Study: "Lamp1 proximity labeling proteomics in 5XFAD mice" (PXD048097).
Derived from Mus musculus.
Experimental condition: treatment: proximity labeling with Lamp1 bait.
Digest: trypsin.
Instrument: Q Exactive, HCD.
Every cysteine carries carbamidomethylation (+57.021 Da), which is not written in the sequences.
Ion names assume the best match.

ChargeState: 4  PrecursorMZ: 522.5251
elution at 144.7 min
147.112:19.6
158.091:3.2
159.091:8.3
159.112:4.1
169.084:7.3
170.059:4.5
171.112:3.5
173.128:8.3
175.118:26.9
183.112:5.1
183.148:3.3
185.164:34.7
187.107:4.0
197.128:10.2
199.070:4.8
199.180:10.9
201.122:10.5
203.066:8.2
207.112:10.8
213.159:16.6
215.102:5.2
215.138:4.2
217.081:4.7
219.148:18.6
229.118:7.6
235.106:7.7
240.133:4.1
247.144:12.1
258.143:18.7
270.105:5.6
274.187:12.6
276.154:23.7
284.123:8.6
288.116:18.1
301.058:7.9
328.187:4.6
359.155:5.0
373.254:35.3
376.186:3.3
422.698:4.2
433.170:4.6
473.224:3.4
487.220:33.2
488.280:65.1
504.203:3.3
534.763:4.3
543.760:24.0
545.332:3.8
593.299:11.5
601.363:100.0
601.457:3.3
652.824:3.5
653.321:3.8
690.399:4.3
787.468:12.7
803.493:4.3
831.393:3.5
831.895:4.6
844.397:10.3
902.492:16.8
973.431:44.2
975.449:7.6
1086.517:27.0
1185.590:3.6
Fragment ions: no assignments
Top hit: no peptide assigned
Observed mass: 2086.071 Da